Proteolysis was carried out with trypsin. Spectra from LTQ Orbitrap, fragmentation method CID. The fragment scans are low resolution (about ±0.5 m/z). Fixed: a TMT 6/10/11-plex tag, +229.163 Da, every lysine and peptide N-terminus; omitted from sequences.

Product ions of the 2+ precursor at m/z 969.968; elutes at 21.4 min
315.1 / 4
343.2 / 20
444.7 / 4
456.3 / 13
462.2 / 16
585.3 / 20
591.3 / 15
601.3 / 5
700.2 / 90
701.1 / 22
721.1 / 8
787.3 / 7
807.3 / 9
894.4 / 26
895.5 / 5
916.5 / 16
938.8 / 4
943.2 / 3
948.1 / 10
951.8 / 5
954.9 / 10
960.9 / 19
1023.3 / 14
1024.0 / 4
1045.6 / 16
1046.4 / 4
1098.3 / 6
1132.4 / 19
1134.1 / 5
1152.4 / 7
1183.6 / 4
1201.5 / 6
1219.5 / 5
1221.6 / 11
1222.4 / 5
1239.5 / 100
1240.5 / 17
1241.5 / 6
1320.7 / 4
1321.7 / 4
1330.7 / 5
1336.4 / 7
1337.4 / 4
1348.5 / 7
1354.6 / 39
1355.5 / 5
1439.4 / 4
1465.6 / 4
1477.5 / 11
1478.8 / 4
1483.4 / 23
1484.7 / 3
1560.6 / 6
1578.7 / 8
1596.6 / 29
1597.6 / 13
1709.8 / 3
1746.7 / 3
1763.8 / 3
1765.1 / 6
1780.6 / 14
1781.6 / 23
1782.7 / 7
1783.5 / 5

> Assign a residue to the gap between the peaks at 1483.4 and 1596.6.
The step is 113.2; leucine or isoleucine (L/I) has residue mass 113.1 and matches it.

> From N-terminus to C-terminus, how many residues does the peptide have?
Residues: 15.

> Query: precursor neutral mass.
The expression (m/z − 1.00728) × 2 evaluates to 1937.921 Da.

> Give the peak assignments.
462.2 y4, 591.3 y5, 807.3 y7, 894.4 y8, 1023.3 y9, 1152.4 y10, 1239.5 y11, 1354.6 y12, 1483.4 y13, 1596.6 y14, 343.2 b1, 456.3 b2, 585.3 b3, 700.2 b4, 787.3 b5, 916.5 b6, 1045.6 b7, 1132.4 b8, 1219.5 b9, 1348.5 b10, 1477.5 b11, 1578.7 b12, 1221.6 y11-18, 1336.4 y12-18, 1465.6 y13-18, 1201.5 b9-18, 1330.7 b10-18, 1560.6 b12-18, 1746.7 b14-18, 315.1 a1, 1320.7 a10, 960.9 precursor-18^2, 701.1 b4 13C, 895.5 y8 13C, 1240.5 y11 13C, 1355.5 y12 13C, 1597.6 y14 13C

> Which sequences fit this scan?
1) LLEDSEESSEETVSR - 99%

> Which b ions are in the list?
b1, b2, b3, b4, b5, b6, b7, b8, b9, b10, b11 and b12.

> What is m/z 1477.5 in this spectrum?
m/z 1477.5 = b11; the first 11 residues (LLEDSEESSEE), charge 1+.

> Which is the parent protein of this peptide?
Pre-mRNA-splicing factor ATP-dependent RNA helicase DHX16 (DHX16, O60231), residues 99 to 113.

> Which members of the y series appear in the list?
y4, y5, y7, y8, y9, y10, y11, y12, y13 and y14.